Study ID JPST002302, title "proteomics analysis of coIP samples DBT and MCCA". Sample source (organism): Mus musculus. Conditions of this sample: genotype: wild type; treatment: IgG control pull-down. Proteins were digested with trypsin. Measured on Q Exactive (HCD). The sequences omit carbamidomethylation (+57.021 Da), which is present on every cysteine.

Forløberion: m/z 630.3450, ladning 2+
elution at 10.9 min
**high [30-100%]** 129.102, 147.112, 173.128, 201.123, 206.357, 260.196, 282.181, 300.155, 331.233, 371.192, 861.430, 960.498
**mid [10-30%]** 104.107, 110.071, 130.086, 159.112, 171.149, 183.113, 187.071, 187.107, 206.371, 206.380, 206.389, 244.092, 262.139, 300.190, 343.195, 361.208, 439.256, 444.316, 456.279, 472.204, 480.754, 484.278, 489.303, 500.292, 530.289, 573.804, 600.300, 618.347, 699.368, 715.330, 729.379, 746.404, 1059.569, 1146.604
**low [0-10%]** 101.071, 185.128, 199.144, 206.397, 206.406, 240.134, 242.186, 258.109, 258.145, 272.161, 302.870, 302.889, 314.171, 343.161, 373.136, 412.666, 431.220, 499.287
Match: LSVVDQEKVDK
Estimated probability: 0.99
Other contenders: none found
PTMs: none; Chemical formula: C54H94N14O20; Monoisotopic mass: 1258.6769 Da; Precursor mass error: -1.1 ppm; Share of listed intensity explained: 58%; Backbone bonds with an ion: 10 of 10; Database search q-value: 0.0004; From protein: Beta-enolase (Eno3, P21550); Stretches of unproven order: none
Fragment assignments: Imm-Q 101.071, y1-H2O 129.102, y1-NH3 130.086, y1 147.112, int. SV-CO 159.112, int. VV-CO 171.149, a2 173.128, b2-H2O 183.113, int. SV 187.107, int. VV 199.144, b2 201.123, int. EK-H2O 240.134, int. DQ 244.092, int. QE 258.109, int. EK 258.145, y2 262.139, b3-H2O 282.181, b3 300.190, int. VVD 314.171, int. VDQ 343.161, y3-H2O 343.195, y3 361.208, int. DQE 373.136, y7 2+ 431.220, int. VDQE 472.204, y8 2+ 480.754, y4 489.303, y9 2+ 530.289, y10 2+ 573.804, y5 618.347, y6-NH3 729.379, y6 746.404, y7 861.430, y8 960.498, y9 1059.569, y10 1146.604